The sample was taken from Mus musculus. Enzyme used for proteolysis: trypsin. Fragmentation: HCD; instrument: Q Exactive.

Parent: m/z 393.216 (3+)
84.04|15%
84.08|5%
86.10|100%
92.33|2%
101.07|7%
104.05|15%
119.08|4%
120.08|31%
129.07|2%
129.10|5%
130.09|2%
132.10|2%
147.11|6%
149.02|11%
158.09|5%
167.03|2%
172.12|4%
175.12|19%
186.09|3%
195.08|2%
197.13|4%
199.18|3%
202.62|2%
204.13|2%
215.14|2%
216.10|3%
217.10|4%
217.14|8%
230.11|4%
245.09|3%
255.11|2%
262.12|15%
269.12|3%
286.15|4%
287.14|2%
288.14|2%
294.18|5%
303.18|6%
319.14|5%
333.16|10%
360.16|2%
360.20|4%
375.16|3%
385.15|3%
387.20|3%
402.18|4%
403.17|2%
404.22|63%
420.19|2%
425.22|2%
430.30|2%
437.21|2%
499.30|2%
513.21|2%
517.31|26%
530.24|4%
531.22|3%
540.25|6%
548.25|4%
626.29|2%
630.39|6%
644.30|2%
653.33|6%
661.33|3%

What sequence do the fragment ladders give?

Since the precursor at m/z 393.216 has charge 3+, its neutral mass is 1176.626 Da.

y-ion series, C-terminus onward, starting at 19.018 (water plus a proton):
y1 175.12: +156.10 = R
y2 303.18: +128.06 = Q
y3 404.22: +101.04 = T
y4 517.31: +113.09 = L/I
y5 630.39: +113.08 = L/I
Last y ion to whole peptide (MH+): 547.24 = a gap, not read here

b ions in order from the N-terminus, measured from a proton (1.007):
b2 262.12: +261.11 = a gap that fits F + N (order open)
b3 333.16: +71.04 = A
b4 420.19: +87.03 = S
b5 548.25: +128.06 = Q
b6 661.33: +113.08 = L/I

What the steps support is {261.11}ASQLLTQR; they leave the rest open. Leu and Ile weigh the same, so both are written L.

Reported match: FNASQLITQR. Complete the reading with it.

- FN: calculated 261.111, observed 261.11
Peptide mass: 1176.625 Da (calculated).

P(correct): 0.99
Peak assignments: 84.04 -> Imm-Q-NH3 | 86.10 -> Imm-L/I | 101.07 -> Imm-Q | 120.08 -> Imm-F | 158.09 -> y1-NH3 | 175.12 -> y1 | 186.09 -> int NA | 197.13 -> int IT-H2O | 202.62 -> y3²⁺ | 215.14 -> int IT | 216.10 -> int SQ | 230.11 -> int TQ | 245.09 -> b2-NH3 | 262.12 -> b2 | 269.12 -> int ASQ-H2O | 286.15 -> y2-NH3 | 287.14 -> int ASQ | 303.18 -> y2 | 333.16 -> b3 | 387.20 -> y3-NH3 | 402.18 -> b4-H2O | 403.17 -> b4-NH3 | 404.22 -> y3 | 420.19 -> b4 | 499.30 -> y4-H2O | 517.31 -> y4 | 530.24 -> b5-H2O | 531.22 -> b5-NH3 | 548.25 -> b5 | 630.39 -> y5 | 644.30 -> b6-NH3 | 661.33 -> b6